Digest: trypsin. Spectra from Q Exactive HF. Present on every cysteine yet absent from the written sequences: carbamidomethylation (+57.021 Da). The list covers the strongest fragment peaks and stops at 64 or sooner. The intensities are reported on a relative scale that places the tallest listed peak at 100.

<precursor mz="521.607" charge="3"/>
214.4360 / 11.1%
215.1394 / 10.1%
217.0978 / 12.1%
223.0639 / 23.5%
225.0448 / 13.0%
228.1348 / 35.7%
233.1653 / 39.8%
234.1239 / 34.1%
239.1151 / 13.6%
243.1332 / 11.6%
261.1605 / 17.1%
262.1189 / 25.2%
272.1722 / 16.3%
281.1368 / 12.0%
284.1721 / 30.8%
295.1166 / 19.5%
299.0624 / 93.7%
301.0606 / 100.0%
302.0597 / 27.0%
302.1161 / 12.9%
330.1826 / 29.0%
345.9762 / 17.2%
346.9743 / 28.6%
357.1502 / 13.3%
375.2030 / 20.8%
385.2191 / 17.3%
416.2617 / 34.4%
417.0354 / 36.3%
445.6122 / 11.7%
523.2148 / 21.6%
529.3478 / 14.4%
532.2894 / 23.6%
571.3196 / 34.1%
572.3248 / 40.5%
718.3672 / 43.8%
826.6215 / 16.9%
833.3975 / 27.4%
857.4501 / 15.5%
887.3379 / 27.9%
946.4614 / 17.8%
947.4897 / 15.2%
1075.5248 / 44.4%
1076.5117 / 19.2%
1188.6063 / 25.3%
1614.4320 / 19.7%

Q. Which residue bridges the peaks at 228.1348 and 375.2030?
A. The gap amounts to 147.0682; the matching residue is phenylalanine (F) at residue mass 147.0684.

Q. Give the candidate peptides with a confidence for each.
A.
- INFIELDWFTHK	0.99

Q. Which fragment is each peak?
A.
b2	228.13
y2	284.17
b3	375.20
y3	385.22
y4	532.29
y5	718.37
y6	833.40
y8	1075.52
y9	1188.61

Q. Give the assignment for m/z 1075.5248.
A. The signal at m/z 1075.5248 corresponds to y8, namely the last 8 residues (ELDWFTHK), charge 1+.

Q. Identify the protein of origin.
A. Arylphorin (LOC113516268, Q24995), residues 550 to 561.